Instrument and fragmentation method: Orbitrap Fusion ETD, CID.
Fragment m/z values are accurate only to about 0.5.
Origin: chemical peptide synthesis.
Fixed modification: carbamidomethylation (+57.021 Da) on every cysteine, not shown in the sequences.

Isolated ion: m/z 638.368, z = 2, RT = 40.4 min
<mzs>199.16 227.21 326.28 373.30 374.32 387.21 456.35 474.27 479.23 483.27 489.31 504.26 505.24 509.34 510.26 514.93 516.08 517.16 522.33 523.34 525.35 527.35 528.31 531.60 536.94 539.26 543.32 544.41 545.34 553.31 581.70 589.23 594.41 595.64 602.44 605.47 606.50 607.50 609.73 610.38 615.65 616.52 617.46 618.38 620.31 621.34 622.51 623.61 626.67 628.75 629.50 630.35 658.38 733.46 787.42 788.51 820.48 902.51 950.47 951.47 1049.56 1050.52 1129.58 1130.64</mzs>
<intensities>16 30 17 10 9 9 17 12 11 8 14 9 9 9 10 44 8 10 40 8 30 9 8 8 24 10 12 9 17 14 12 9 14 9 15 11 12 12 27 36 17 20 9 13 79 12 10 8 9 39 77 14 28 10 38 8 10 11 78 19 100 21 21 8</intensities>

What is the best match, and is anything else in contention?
{"LIVYEDSPLVK": 0.99}

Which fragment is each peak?
* 199.16 = a2+
* 227.21 = b2+
* 326.28 = b3+
* 456.35 = y4+
* 489.31 = b4+
* 525.35 = y9++
* 543.32 = y5+
* 618.38 = b5+
* 629.50 = p-H2O++
* 658.38 = y6+
* 733.46 = b6+
* 787.42 = y7+
* 788.51 = y7+ isotope
* 820.48 = b7+
* 950.47 = y8+
* 951.47 = y8+ isotope
* 1049.56 = y9+
* 1050.52 = y9+ isotope
* 1129.58 = b10+
* 1130.64 = b10+ isotope

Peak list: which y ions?
y4, y5, y6, y7, y8 and y9.

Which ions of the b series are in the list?
b2, b3, b4, b5, b6, b7 and b10.

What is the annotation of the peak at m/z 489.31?
For m/z 489.31, the assignment is b4+: the first 4 residues (LIVY), charge 1+.